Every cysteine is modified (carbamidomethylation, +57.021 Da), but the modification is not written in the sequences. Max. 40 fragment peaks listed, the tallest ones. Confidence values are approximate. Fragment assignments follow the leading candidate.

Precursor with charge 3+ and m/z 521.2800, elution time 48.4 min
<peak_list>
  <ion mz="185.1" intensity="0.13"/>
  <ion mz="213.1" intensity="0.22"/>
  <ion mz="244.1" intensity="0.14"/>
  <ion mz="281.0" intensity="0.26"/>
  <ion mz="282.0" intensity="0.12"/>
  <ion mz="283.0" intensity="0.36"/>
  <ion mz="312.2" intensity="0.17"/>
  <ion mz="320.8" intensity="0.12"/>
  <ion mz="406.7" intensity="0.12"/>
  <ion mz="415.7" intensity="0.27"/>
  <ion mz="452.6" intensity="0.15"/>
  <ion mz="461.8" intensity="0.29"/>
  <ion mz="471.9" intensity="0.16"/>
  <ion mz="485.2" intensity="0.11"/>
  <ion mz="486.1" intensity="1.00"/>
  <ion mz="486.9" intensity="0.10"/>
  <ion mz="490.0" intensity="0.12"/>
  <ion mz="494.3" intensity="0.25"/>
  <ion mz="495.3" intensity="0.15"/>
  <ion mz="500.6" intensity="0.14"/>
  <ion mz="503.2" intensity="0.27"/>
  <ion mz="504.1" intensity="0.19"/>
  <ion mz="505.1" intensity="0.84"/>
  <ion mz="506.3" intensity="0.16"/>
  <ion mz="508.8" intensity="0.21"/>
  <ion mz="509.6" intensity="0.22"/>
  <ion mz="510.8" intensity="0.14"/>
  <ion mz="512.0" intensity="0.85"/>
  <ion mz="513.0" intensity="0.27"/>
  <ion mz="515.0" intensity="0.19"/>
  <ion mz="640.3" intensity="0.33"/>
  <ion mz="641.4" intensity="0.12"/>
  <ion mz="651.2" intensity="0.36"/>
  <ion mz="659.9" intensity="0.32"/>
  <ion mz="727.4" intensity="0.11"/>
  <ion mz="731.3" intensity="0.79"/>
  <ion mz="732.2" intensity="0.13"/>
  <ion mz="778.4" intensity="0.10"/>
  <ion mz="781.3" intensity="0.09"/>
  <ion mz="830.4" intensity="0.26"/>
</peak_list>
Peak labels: y2 +PK = 244.1 | y6 = 640.3 | b8(2+) = 461.8 | b12(2+) = 659.9 | b8-H2O(2+) = 452.6 | precursor-H2O(3+) = 515.0 | y6 iso1 = 641.4
Call: FKPVFDTSPAIDPK - 0.90
Mods: none; Elemental formula: C74H112N16O21; Bond coverage: 2 of 13; Order taken from the database: F1-S8, P9-D12, P13-K14

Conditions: The digesting enzyme was trypsin. Fragmentation type: CID. Expect fragment mass errors of up to 0.5 m/z.